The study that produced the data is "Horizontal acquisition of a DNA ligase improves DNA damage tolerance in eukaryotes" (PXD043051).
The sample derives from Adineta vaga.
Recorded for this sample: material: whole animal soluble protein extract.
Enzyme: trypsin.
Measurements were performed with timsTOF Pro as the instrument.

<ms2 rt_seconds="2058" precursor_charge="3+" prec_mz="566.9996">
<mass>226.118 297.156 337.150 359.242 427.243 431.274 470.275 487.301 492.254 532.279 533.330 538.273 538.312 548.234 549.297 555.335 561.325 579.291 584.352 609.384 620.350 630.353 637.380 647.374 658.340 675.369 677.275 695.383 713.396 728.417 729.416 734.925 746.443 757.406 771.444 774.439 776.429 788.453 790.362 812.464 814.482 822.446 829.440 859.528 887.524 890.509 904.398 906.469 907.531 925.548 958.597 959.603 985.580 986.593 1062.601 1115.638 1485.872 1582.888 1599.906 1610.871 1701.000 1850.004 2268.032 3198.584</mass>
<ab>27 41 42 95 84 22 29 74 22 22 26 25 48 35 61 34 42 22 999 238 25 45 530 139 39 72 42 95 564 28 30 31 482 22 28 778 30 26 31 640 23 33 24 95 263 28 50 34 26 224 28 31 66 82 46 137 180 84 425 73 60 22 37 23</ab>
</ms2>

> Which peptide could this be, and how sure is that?
VNGRPLHLVEPQALR
Confidence: firm, 99%
Other candidates: n/a

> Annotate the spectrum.
y3 359.242
y4 487.301
y5 584.352
y6 713.396
y7 812.464
y8 925.548
y9 1062.601
y13 1485.872
y14 1599.906
b4 427.243
b6 637.380
b7 774.439
b8 887.524
b9 986.593
b10 1115.638
y4-17 470.275
y6-18 695.383
y8-18 907.531
y13-17^2 734.925
y14-17 1582.888
b6-17 620.350
b7-17 757.406
a6 609.384
a7 746.443
a8 859.528
a9 958.597
precursor-17^3 561.325
internal PQ 226.118
internal PQA 297.156
a9+i 959.603

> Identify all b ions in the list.
b4, b6, b7, b8, b9 and b10.

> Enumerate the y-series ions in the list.
y3, y4, y5, y6, y7, y8, y9, y13 and y14.

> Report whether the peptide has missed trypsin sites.
No, none.

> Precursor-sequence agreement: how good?
Theoretical m/z = 566.9969, thus error = +4.7 ppm.